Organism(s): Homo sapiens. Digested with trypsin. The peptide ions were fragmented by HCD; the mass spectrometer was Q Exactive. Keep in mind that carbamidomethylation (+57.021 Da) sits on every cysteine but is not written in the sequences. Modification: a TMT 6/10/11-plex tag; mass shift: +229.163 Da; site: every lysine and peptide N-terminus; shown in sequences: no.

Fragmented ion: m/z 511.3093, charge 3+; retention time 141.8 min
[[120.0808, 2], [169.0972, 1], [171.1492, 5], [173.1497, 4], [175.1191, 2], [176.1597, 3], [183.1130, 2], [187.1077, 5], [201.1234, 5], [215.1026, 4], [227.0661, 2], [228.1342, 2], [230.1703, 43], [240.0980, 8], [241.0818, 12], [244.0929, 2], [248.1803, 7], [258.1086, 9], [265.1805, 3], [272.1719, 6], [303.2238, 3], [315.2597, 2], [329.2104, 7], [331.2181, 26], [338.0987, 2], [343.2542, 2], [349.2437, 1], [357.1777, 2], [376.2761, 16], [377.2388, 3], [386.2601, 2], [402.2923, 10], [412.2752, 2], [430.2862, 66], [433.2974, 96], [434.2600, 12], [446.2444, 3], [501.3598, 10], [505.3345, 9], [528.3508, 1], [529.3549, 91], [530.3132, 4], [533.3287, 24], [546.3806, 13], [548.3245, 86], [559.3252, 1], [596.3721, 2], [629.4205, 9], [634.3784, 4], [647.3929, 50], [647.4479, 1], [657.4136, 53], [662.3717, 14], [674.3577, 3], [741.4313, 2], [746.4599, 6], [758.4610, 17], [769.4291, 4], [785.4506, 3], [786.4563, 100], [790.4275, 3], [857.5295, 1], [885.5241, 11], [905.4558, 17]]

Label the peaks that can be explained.
187.1077 is int VD-CO; 215.1026 is int VD; 228.1342 is int VQ; 230.1703 is whole tag; 240.0980 is int QE-H2O; 258.1086 is int QE; 303.2238 is a1; 331.2181 is b1; 357.1777 is int VQE; 376.2761 is y1; 402.2923 is a2; 412.2752 is b2-H2O; 430.2862 is b2; 433.2974 is y2; 501.3598 is a3; 529.3549 is b3; 530.3132 is y3-H2O; 548.3245 is y3; 629.4205 is a4; 647.3929 is y4; 657.4136 is b4; 746.4599 is y5; 758.4610 is a5; 769.4291 is b5-NH3; 786.4563 is b5; 857.5295 is a6; 885.5241 is b6

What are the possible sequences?
1. TVVQEVVDGK - 99%

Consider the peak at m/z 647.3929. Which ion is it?
mz=647.3929; ion=y4; description=the last 4 residues (VDGK), charge 1+